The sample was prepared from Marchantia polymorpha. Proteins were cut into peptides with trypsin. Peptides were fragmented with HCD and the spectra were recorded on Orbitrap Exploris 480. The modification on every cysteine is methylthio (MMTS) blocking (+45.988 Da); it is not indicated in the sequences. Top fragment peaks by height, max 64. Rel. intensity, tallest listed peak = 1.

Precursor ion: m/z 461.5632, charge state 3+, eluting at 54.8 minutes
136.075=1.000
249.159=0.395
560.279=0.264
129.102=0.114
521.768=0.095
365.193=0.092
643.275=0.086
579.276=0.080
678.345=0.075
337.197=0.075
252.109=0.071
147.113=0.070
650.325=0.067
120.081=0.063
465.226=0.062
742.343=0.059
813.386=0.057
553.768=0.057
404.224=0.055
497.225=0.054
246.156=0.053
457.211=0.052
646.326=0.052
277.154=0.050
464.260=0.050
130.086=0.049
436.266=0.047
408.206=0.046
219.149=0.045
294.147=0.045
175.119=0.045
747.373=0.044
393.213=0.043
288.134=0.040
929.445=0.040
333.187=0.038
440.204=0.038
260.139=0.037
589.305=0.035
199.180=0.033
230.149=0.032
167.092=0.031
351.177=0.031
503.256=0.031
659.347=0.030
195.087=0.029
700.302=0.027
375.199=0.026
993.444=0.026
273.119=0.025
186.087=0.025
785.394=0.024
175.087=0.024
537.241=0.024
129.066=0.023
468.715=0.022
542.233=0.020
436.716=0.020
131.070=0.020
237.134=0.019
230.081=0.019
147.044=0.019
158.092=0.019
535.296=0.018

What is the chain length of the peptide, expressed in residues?
The peptide is 12 residues long.

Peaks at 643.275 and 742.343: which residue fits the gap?
A residue mass of 99.068, that of valine (V), matches the observed gap of 99.068.

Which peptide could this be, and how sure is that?
1) YILGGHVADYM[+15.9949]K, very strong, 99%

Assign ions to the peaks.
147.113,y1
294.147,y2
457.211,y3
643.275,y5
742.343,y6
440.204,y7^2
468.715,y8^2
993.444,y9
497.225,y9^2
553.768,y10^2
277.154,b2
129.102,y1-H2O
130.086,y1-NH3
230.149,y2-CH4SO
393.213,y3-CH4SO
579.276,y5-CH4SO
678.345,y6-CH4SO
408.206,y7-CH4SO^2
436.716,y8-CH4SO^2
929.445,y9-CH4SO
465.226,y9-CH4SO^2
521.768,y10-CH4SO^2
249.159,a2
167.092,internal GH-CO
195.087,internal GH
237.134,internal HV
252.109,internal GGH
351.177,internal GGHV
365.193,internal LGGH
136.075,Y immonium